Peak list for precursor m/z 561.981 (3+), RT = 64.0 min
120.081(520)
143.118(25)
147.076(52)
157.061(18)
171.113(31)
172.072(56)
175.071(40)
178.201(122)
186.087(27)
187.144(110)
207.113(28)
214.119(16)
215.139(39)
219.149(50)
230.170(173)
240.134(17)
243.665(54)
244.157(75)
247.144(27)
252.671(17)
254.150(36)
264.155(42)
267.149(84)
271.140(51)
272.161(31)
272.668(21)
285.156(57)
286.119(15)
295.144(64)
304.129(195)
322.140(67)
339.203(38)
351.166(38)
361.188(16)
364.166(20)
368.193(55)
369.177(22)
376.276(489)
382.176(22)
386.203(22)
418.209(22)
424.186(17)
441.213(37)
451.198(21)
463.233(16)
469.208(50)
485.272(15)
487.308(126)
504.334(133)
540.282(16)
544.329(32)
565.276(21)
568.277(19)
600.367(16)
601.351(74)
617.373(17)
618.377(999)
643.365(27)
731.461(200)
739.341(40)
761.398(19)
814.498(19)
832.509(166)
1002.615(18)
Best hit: SSFFVNGLTLGGQK(+229.16), firm, 99%
PTMs: a TMT 6/10/11-plex tag on K14 | Elemental formula: C74[13C]4H123N18[15N]O22 | Monoisotopic mass: 1682.9195 Da | Intensity explained: 89% | Bond coverage: 11 of 13 | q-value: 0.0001 | Neutral mass: 1682.921 Da
Fragment matches:
618.377  y4
120.081  immonium F
376.276  y1
731.461  y5
304.129  b3-H2O
230.170  whole tag
832.509  y6
504.334  y2
487.308  y2-NH3
187.144  int LT-CO
267.149  int FF-CO
244.157  y2-NH3 2+
601.351  y4-NH3
322.140  b3
295.144  int FF
285.156  int NGL
172.072  int NG
147.076  a2
271.140  int VNG
219.149  int FV-CO
469.208  b4
175.071  b2
739.341  b7
215.139  int LT
441.213  a4
254.150  int GLT-H2O
544.329  y3-NH3
272.161  int GLT
171.113  int GL
247.144  int FV
186.087  int GQ
143.118  int GL-CO
382.176  int SFF
418.209  int FVNG
386.203  int NGLT
272.668  y3-NH3 2+
451.198  b4-H2O
364.166  int SFF-H2O
568.277  b5
814.498  y6-H2O
157.061  b2-H2O
1002.615  y8
252.671  y2 2+
214.119  int VN
361.188  int FVN
540.282  a5
600.367  y4-H2O

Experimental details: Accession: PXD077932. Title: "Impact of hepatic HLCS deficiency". Taxon: Mus musculus. The sample: run type: fraction series; material: liver; genotype: Hlcs floxed; time: 24 h fasted; tmt mix: eGFP-injected control and iCre-injected Hlcs liver knockout; fraction: 8. Peptides were generated by digestion with trypsin. Spectra were acquired by HCD fragmentation; the instrument was Orbitrap Fusion Lumos.